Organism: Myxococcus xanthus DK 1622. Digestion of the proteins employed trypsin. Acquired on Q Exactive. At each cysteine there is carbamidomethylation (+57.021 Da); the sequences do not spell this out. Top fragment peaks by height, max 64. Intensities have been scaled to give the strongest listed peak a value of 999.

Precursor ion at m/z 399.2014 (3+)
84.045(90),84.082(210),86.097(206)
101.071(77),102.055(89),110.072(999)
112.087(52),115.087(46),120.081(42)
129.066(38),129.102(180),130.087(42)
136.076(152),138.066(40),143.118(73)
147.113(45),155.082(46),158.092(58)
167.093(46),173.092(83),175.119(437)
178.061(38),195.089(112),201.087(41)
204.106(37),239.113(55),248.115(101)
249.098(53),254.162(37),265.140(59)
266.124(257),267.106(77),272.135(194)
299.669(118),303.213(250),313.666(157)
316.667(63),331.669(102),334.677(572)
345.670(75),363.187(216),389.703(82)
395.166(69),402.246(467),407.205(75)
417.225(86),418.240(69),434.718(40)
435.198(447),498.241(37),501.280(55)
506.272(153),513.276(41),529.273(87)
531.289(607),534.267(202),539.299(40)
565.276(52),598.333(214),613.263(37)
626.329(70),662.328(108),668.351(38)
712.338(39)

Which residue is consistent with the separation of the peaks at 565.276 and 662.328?
Spacing 97.052 -> proline (P), residue mass 97.053.

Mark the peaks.
imm(K-NH3) at 84.082 | imm(R-NH3) at 112.087 | imm(Y) at 136.076 | y1-NH3 at 158.092 | y1 at 175.119 | b2 at 272.135 | y5-CH4SO++ at 299.669 | y2 at 303.213 | y5++ at 331.669 | a3 at 407.205 | y3 at 418.240 | b3 at 435.198 | y4-CH4SO at 501.280 | a4 at 506.272 | b4 at 534.267 | y4 at 565.276 | y5-CH4SO at 598.333 | y5 at 662.328

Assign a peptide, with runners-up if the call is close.
RDYVPM[Oxidation]DKR [0.99]

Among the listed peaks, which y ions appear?
y1, y2, y3, y4 and y5.

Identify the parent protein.
Citrate synthase (gltA, Q1D6L0), residues 422 to 430.

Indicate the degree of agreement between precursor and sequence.
m/z (calc) = 399.2011; error = +0.7 ppm.

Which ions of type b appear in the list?
b2, b3 and b4.